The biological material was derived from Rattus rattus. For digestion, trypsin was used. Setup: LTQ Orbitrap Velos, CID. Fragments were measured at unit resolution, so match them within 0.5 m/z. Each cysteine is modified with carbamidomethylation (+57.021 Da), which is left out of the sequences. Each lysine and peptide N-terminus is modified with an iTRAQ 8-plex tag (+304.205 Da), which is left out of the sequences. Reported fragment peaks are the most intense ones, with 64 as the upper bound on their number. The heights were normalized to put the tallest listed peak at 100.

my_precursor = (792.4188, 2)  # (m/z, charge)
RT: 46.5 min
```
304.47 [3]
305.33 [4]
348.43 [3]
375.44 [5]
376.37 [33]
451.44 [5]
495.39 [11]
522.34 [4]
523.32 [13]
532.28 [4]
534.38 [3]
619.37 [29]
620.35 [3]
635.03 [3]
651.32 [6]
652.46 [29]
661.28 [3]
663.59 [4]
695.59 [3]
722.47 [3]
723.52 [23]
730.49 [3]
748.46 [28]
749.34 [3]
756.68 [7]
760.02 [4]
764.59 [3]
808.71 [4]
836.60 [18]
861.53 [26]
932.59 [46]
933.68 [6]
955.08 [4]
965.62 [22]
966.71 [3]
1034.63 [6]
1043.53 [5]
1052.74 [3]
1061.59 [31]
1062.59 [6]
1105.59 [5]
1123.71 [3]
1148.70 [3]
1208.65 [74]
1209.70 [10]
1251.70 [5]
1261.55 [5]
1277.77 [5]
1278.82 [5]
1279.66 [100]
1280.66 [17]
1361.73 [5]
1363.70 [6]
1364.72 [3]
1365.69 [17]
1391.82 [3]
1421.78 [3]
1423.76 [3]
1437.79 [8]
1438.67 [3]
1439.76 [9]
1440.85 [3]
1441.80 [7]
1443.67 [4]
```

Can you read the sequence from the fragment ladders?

The precursor sits at m/z 792.4188 with charge 2+, so the neutral mass is 1582.823 Da.

Series: y; read from: C-terminus; start: water plus a proton (19.018):
y(n) 532.28: +513.26 = residues not identified by this step
y(n) 619.37: +87.09 = S
y(n) 748.46: +129.09 = E
y(n) 861.53: +113.07 = L/I
y(n) 932.59: +71.06 = A
y(n) 1061.59: +129.00 = E
y(n) 1208.65: +147.06 = F
From the last y ion to the whole peptide (MH+): 375.18 = A with the terminal +304.21

b ladder as read from the N-terminus, with a proton (1.007) as the base:
b1 376.37: +375.36 = A with the terminal +304.21
b2 523.32: +146.95 = F
b3 652.46: +129.14 = E
b4 723.52: +71.06 = A
b5 836.60: +113.08 = L/I
b6 965.62: +129.02 = E
b7 1052.74: +87.12 = S
b8 1123.71: +70.97 = A
b9 1251.70: +127.99 = Q
From the final b ion to the full peptide (MH+, water subtracted): 314.12 = a gap consistent with Q + W

What the steps support is AFEALESAQ[gap 314.12]; they leave the rest open. L is written for L/I.

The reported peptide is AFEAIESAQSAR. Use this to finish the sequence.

Gap 314.12 -> SAR (314.170)
Total: 1582.826 Da calculated, 1582.823 Da from the precursor.

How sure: secure
Fragment ions: y5 at 532.28, y6 at 619.37, y7 at 748.46, y8 at 861.53, y9 at 932.59, y10 at 1061.59, y11 at 1208.65, b1 at 376.37, b2 at 523.32, b3 at 652.46, b4 at 723.52, b5 at 836.60, b6 at 965.62, b7 at 1052.74, b8 at 1123.71, b9 at 1251.70, y7-H2O at 730.49, y10-H2O at 1043.53, b7-H2O at 1034.63, b8-H2O at 1105.59, b11-H2O at 1391.82, a1 at 348.43, a2 at 495.39, a4 at 695.59, a5 at 808.71, y6 iso1 at 620.35, y7 iso1 at 749.34, y9 iso1 at 933.68, b6 iso1 at 966.71, y10 iso1 at 1062.59, y11 iso1 at 1209.70